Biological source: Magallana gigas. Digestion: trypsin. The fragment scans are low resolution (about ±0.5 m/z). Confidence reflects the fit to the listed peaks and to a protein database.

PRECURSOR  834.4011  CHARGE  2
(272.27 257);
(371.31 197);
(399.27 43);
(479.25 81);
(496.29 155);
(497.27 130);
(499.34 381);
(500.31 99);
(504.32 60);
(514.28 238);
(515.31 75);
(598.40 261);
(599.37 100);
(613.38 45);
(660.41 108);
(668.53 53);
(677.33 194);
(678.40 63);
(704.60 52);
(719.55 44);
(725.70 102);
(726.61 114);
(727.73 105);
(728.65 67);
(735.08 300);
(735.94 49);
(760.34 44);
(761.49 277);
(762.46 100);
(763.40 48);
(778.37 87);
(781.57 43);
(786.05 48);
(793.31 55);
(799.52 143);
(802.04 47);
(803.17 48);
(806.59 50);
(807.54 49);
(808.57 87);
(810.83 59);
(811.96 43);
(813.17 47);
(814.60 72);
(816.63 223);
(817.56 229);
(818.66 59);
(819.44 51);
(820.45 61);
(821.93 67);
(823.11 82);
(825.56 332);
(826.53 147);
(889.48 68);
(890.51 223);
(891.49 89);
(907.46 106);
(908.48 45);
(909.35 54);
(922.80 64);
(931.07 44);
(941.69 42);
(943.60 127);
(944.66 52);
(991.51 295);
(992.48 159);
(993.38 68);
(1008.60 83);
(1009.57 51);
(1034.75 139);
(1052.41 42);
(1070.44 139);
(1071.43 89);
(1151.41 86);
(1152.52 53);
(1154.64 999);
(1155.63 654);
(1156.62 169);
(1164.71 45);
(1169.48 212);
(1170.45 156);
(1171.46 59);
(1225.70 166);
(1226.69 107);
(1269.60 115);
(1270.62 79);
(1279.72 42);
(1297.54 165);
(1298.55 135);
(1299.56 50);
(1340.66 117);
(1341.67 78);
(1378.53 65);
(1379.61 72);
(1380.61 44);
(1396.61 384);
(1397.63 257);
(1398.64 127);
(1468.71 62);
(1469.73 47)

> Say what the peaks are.
mz,ion
272.27,y2 +PR
371.31,y3 +V
499.34,y4 +Q
598.40,y5 +V
761.49,y6 +Y
890.51,y7 +E
991.51,y8 +T
1154.64,y9 +Y
1269.60,y10 +D
1340.66,y11 +A
1468.71,y12 +Q
735.08,y12^2
399.27,b4
514.28,b5 +D
677.33,b6 +Y
778.37,b7 +T
907.46,b8 +E
1070.44,b9 +Y
1169.48,b10 +V
1297.54,b11 +Q
1396.61,b12 +V
496.29,b5-H2O
660.41,b6-NH3
760.34,b7-H2O
889.48,b8-H2O
1052.41,b9-H2O
1279.72,b11-H2O
1379.61,b12-NH3
825.56,prec-H2O^2
500.31,y4 13C
515.31,b5 13C
599.37,y5 13C
678.40,b6 13C
762.46,y6 13C
891.49,y7 13C
908.48,b8 13C
992.48,y8 13C
1071.43,b9 13C
1155.63,y9 13C
1170.45,b10 13C
1270.62,y10 13C
1298.55,b11 13C
1341.67,y11 13C
1380.61,b12-NH3 13C
1397.63,b12 13C
1469.73,y12 13C

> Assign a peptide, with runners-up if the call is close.
AQQADYTEYVQVPR 0.99

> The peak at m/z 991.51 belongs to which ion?
m/z 991.51 corresponds to y8, i.e. the last 8 residues (TEYVQVPR), charge 1+.